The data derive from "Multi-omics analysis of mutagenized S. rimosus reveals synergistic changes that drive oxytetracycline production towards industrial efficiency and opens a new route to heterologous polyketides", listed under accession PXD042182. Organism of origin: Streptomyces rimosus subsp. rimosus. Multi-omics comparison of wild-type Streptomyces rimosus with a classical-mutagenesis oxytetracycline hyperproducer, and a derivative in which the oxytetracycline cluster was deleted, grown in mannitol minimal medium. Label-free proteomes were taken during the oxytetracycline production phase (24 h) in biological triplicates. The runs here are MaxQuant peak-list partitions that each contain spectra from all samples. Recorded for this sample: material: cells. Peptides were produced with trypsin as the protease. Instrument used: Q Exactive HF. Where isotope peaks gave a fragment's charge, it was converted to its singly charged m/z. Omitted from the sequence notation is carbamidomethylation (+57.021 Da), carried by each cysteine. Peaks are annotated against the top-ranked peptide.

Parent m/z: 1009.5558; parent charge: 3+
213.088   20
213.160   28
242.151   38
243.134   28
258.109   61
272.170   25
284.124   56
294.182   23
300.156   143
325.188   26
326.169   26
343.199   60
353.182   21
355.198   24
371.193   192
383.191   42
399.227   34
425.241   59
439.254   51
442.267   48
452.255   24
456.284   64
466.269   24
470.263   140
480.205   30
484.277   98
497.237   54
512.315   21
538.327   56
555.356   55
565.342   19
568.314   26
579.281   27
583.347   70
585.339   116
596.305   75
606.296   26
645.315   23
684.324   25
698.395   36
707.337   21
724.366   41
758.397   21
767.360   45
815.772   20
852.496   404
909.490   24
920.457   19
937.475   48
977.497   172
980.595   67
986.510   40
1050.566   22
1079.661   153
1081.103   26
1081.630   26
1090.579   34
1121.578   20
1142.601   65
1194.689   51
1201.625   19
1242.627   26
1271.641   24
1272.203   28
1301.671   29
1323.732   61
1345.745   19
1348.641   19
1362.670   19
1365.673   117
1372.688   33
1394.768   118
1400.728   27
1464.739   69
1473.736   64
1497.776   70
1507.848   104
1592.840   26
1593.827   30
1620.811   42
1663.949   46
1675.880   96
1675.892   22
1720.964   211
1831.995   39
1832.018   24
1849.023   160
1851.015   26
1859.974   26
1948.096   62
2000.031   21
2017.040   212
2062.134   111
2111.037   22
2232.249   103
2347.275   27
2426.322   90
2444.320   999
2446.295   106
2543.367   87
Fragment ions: 213.088 int PD; 213.160 int LV; 242.151 b3; 243.134 int EL; 258.109 int AGE; 284.124 int PDA; 300.156 int GEL; 343.199 a4; 353.182 b4-H2O; 371.193 b4; 383.191 int VPDA; 399.227 int GELV; 425.241 int LVPD; 439.254 int ELVP; 456.284 a5; 466.269 b5-H2O; 484.277 b5; 497.237 int PDAVN; 555.356 a6; 565.342 b6-H2O; 568.314 y5-NH3; 583.347 b6; 585.339 y5; 596.305 int PDAVNV; 852.496 y8; 980.595 y9; 1079.661 y10; 1081.103 y21^2; 1194.689 y11; 1272.203 y25^2; 1323.732 y12; 1394.768 y13; 1507.848 y14; 1663.949 y16; 1720.964 y17; 1831.995 y18-NH3; 1849.023 y18; 1948.096 y19; 2062.134 y20; 2232.249 y22; 2347.275 y23; 2426.322 y24-H2O; 2444.320 y24
Rank 1: LAGELVPDAVNVQGGVIAEDVKPGLPLAER
ID confidence: 99%
Also possible: none in contention
Mods: none; Monoisotopic mass: 3025.6448 Da; Precursor error: +0.3 ppm; Source protein: D-3-phosphoglycerate dehydrogenase (serA1, A0ABY3YXS1); Residues: 304-333; Protein's organism: Streptomyces rimosus; Observed mass: 3025.646 Da; Termini: one end was not made by the enzyme; Order not fixed by the main ion series: L1-G3, G15-V16, P23-L25, P26-R30